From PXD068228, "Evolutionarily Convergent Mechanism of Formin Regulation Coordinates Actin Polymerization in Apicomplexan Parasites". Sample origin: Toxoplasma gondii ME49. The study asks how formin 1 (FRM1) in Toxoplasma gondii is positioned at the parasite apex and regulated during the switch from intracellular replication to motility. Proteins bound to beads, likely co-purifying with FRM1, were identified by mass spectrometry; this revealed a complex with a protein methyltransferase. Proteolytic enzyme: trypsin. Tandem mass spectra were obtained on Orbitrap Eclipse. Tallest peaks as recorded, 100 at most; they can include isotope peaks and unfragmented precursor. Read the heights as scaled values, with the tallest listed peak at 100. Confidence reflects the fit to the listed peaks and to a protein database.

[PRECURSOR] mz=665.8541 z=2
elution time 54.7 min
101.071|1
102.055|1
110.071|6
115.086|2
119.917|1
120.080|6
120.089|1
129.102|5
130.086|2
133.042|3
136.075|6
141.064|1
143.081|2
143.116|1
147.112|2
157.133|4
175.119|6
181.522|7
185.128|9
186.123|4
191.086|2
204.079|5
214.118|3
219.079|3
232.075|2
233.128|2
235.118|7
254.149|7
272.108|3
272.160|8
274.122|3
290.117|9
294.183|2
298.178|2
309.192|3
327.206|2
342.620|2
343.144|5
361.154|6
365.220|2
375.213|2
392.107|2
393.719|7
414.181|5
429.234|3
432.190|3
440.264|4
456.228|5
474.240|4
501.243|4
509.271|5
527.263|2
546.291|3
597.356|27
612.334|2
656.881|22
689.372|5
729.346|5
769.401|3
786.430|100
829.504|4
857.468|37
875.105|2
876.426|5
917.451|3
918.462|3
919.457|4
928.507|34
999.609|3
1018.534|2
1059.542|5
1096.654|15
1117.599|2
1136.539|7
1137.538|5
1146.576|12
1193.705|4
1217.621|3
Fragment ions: 786.430 -> y7 | 857.468 -> y8 | 928.507 -> y9 | 1146.576 -> y11 | 185.128 -> b2 | 290.117 -> int ASM | 272.160 -> b3 | 393.719 -> y7++ | 254.149 -> b3-H2O | 361.154 -> int ASMA | 175.119 -> y1 | 456.228 -> b5-H2O | 414.181 -> int PGC[Carbamidomethyl]V | 1059.542 -> y10 | 689.372 -> y6 | 474.240 -> b5 | 157.133 -> a2 | 219.079 -> int SM | 133.042 -> immonium C(cam) | 272.108 -> int ASM-H2O | 769.401 -> y7-NH3 | 1217.621 -> y12 | 274.122 -> int MAA | 429.234 -> y8++ | 191.086 -> int SM-CO | 527.263 -> b6-H2O | 143.081 -> int AA | 115.086 -> int AA-CO
Peptide call: LASMAAPGC[Carbamidomethyl]VVVR (almost certain, 99%)
Calculated mass: 1329.6897 Da
Error: +3.0 ppm
Bond coverage: 8 of 12
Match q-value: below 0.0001
Taxon: Toxoplasma gondii